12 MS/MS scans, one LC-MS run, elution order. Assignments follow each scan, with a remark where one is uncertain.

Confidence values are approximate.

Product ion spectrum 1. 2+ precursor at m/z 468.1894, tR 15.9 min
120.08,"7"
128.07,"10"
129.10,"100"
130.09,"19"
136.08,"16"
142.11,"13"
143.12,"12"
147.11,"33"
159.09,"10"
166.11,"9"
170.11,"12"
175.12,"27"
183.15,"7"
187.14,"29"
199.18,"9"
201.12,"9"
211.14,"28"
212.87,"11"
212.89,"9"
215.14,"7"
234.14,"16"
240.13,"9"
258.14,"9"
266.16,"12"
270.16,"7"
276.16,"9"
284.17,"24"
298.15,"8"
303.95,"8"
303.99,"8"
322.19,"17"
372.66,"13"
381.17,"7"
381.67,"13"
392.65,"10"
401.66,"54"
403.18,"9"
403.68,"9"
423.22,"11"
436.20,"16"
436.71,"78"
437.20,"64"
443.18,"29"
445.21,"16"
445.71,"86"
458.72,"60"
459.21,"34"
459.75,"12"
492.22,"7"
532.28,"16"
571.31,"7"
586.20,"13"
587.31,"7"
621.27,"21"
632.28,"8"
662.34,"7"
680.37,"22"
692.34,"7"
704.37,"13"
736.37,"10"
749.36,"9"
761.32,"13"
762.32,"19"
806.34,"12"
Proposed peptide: unknown

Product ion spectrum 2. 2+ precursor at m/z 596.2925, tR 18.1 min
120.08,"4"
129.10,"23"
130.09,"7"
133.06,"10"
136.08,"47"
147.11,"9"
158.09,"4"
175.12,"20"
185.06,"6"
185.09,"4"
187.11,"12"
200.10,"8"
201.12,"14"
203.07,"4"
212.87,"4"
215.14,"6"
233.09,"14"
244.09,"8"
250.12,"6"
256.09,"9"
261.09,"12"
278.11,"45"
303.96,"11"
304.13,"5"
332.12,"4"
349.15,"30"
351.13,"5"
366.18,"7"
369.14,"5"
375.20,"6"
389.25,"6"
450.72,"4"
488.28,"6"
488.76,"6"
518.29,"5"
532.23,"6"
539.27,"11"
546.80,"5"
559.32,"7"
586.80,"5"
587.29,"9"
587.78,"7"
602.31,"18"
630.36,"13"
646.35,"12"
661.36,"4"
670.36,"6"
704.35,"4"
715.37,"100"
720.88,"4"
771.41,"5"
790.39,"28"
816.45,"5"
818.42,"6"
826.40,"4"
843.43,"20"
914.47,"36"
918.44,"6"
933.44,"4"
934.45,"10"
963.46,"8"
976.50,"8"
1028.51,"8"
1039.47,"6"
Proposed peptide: unidentified

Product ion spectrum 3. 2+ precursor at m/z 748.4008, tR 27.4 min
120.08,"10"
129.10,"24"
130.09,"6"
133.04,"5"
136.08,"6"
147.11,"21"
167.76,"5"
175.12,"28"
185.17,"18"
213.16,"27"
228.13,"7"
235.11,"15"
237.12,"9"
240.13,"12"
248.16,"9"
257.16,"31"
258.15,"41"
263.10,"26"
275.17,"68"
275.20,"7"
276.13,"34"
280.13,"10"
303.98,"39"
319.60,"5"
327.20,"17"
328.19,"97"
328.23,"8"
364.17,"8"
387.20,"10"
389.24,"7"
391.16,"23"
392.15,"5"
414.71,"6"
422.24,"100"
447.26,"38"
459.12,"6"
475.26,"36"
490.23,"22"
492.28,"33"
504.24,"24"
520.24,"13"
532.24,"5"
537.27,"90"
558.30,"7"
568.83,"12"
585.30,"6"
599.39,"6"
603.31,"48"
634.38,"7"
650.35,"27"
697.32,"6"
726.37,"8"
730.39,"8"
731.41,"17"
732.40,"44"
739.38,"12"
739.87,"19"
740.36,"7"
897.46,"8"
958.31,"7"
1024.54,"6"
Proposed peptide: not identified

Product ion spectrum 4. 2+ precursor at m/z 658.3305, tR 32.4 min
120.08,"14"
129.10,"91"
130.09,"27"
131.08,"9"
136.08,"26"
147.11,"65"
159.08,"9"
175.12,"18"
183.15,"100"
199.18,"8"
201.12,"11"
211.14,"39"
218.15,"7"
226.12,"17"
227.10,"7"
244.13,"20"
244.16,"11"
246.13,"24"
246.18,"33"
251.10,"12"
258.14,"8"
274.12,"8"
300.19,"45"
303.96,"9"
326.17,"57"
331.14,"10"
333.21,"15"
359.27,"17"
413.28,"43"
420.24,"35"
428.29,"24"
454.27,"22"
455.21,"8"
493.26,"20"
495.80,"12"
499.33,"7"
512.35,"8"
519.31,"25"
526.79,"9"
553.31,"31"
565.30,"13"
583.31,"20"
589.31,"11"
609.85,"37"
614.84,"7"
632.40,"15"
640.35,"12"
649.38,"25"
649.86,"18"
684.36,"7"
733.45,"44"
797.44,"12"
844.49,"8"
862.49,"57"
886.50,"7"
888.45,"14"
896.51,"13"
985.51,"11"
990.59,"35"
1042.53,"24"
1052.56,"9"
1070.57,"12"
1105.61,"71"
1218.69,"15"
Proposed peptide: C(+57.02)LGPPTTPGPYR
Estimated probability: 0.75
Close rivals: anything else, probability 0.25
Labelled peaks: 136.08 imm(Y) | 175.12 y1+ | 246.13 a2+ | 274.12 b2+ | 331.14 b3+ | 493.26 y9++ | 589.31 y5+ | 888.45 y8+ | 985.51 y9+ | 1042.53 y10+

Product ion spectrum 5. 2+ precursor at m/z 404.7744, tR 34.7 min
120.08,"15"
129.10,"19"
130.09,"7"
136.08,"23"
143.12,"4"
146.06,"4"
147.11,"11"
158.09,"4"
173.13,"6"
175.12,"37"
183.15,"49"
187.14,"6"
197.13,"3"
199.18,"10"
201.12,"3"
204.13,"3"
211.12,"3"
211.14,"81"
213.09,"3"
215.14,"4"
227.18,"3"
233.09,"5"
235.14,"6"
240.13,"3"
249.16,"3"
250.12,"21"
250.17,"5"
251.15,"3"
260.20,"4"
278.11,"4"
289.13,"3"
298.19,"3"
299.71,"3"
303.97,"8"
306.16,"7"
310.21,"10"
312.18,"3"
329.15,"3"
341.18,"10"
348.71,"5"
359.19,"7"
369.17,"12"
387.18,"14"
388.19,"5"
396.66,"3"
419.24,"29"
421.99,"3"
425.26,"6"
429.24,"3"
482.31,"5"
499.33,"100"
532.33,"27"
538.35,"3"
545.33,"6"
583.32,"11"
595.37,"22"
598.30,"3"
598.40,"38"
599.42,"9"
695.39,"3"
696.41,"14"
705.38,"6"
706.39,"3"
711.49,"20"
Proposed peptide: unknown

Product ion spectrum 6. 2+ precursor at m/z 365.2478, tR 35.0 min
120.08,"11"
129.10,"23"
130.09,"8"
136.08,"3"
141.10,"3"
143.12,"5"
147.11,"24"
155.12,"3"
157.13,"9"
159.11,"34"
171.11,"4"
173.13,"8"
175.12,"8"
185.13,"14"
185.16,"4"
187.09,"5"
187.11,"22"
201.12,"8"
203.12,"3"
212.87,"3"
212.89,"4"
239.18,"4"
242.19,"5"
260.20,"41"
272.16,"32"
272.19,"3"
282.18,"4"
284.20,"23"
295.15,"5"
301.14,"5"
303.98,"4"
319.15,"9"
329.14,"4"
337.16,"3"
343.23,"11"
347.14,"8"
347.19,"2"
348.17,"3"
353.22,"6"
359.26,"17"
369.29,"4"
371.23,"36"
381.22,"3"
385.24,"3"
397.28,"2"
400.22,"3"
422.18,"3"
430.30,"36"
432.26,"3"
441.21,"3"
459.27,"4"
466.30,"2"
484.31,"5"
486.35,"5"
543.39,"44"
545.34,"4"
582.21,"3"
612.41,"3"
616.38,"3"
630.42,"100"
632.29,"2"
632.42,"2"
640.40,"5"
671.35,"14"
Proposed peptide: VSIAVIK
Estimated probability: 0.95
Close rivals: none in contention
Labelled peaks: 129.10 y1-H2O+ | 130.09 y1-NH3+ | 143.12 internal AV-CO | 147.11 y1+ | 157.13 internal IA-CO | 159.11 a2+ | 171.11 internal AV | 173.13 internal SI-CO | 185.13 internal IA | 187.11 b2+ | 201.12 internal SI | 242.19 y2-H2O+ | 260.20 y2+ | 272.16 internal SIA | 272.19 y5++ | 282.18 b3-H2O+ | 284.20 internal IAV | 343.23 a4+ | 353.22 b4-H2O+ | 359.26 y3+ | 371.23 b4+ | 397.28 internal IAVI | 430.30 y4+ | 543.39 y5+ | 612.41 y6-H2O+ | 630.42 y6+

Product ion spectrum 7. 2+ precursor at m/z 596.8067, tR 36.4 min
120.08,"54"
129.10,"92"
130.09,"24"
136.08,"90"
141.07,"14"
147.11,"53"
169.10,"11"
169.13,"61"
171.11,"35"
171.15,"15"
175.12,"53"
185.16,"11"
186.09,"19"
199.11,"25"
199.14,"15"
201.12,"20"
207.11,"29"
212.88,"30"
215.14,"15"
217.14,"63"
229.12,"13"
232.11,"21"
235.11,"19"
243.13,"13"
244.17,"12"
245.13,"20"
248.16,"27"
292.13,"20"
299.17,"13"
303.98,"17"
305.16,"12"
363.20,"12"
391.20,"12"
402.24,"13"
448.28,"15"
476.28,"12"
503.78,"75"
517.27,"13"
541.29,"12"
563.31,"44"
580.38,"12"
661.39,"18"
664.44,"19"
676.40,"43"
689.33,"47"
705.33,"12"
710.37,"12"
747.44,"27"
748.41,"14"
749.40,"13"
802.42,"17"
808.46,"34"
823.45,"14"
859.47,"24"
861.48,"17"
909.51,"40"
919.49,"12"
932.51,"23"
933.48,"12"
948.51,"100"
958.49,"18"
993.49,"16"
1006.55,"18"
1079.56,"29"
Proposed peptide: YAGVLPADVC(+57.02)K
Estimated probability: 0.75
Close rivals: anything else, probability 0.25
Labelled peaks: 129.10 y1-H2O+ | 130.09 y1-NH3+ | 136.08 imm(Y) | 147.11 y1+ | 207.11 a2+ | 235.11 b2+ | 292.13 b3+ | 363.20 a4+ | 391.20 b4+ | 689.33 y6+ | 802.42 y7+ | 958.49 y9+

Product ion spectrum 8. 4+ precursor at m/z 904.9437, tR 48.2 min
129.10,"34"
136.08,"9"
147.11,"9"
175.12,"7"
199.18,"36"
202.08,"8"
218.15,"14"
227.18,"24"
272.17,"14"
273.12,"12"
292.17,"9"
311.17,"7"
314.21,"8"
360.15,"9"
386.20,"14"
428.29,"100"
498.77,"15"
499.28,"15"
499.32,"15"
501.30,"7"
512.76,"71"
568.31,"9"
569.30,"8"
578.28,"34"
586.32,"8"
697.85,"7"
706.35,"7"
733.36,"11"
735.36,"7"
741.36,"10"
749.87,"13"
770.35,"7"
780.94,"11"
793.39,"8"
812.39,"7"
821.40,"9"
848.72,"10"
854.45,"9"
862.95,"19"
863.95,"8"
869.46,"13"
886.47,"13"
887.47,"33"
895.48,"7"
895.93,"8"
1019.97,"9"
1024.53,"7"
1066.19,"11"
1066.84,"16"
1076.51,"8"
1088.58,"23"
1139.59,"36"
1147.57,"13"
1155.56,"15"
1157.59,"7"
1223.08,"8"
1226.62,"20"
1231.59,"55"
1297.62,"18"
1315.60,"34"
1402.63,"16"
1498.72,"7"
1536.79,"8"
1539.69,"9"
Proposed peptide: (+42.01)-SYKPNLAAHMPAAALNAAGSVHSPSTSMATSSQYR
Estimated probability: 0.90
Close rivals: none in contention
Labelled peaks: 136.08 imm(Y) | 175.12 y1+ | 311.17 internal PAAA | 512.76 b9++ | 578.28 b10++ | 697.85 b13++ | 733.36 b14++ | 741.36 y6+ | 770.35 y14++ | 812.39 y7+ | 821.40 y25+++ | 869.46 b8-H2O+ | 887.47 b8+ | 1019.97 y20++ | 1024.53 b9+ | 1066.19 y32+++ | 1076.51 y21++ | 1155.56 b10+ | 1223.08 y25-NH3++ | 1231.59 y25++ | 1315.60 y12+ | 1402.63 y13+ | 1539.69 y14+

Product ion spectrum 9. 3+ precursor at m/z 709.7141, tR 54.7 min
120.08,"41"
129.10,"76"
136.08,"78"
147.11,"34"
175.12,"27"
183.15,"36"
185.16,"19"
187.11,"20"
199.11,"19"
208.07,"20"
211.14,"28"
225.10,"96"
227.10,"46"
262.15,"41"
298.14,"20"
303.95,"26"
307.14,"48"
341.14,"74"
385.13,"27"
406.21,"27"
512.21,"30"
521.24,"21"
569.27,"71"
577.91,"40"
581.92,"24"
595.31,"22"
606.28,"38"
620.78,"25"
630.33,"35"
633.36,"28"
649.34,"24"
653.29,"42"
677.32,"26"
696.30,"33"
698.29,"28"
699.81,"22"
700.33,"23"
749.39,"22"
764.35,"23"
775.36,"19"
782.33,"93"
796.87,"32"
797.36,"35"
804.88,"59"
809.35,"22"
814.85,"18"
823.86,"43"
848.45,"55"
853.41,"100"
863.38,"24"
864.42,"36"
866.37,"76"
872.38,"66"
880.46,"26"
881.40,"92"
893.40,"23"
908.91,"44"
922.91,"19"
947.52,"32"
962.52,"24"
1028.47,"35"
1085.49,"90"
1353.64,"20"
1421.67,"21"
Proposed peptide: no confident match

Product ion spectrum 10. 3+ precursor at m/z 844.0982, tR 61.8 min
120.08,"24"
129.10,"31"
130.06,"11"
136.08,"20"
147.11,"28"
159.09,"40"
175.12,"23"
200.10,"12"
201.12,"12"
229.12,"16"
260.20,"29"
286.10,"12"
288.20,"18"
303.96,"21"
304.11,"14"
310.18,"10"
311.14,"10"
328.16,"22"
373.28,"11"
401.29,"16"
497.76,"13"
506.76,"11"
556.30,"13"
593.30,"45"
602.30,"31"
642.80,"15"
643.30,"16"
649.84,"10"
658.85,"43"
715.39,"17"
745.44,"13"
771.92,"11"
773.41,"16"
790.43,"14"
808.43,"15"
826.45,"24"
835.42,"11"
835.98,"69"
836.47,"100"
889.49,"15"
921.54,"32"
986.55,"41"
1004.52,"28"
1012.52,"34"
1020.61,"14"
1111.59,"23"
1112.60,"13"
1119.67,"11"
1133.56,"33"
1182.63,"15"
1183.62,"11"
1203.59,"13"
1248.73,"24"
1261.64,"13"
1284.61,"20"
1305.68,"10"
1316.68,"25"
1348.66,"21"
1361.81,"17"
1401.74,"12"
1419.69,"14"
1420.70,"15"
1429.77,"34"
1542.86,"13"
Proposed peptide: RPLGDSLSWVASQEDTNC(+57.02)ILLR
Estimated probability: 0.99
Close rivals: none in contention
Labelled peaks: 159.09 imm(W) | 175.12 y1+ | 288.20 y2+ | 401.29 y3+ | 497.76 b9-H2O++ | 506.76 b9++ | 556.30 b10++ | 808.43 b8-H2O+ | 826.45 b8+ | 889.49 y7+ | 1004.52 y8+ | 1012.52 b9+ | 1111.59 b10+ | 1133.56 y9+ | 1182.63 b11+ | 1261.64 y10+ | 1348.66 y11+ | 1419.69 y12+ | 1420.70 y12+ isotope

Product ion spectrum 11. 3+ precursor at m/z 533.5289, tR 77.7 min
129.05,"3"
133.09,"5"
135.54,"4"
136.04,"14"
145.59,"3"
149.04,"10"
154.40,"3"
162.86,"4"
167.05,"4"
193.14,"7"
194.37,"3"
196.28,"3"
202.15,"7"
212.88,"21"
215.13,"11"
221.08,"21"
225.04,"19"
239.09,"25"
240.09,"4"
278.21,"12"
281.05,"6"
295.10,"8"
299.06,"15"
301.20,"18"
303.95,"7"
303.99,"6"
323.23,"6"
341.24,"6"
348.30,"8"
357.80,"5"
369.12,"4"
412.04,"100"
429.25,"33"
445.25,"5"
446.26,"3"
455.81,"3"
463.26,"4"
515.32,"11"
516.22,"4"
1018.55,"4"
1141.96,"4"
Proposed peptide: not identified

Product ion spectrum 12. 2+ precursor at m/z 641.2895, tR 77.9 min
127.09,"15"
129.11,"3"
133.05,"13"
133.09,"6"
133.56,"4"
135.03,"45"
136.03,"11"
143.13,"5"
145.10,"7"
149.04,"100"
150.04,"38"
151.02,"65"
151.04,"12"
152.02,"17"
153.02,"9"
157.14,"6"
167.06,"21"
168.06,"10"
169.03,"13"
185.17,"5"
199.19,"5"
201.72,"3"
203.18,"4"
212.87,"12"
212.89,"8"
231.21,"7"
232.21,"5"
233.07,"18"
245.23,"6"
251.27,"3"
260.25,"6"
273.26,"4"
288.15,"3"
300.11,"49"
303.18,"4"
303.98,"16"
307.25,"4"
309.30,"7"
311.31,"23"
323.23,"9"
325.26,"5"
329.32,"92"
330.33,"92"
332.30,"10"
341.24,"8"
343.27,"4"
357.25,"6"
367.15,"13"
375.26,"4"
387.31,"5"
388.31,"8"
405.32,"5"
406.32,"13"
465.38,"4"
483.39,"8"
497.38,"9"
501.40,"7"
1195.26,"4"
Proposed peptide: no confident match

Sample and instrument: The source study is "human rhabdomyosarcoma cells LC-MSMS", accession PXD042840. This one is from Homo sapiens. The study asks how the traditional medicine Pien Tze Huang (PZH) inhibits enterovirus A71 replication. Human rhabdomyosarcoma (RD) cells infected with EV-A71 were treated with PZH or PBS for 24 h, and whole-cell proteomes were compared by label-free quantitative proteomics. Sample conditions: run type: blank. Protein cleavage by trypsin. Fragmentation was carried out by HCD, with Q Exactive HF as the instrument.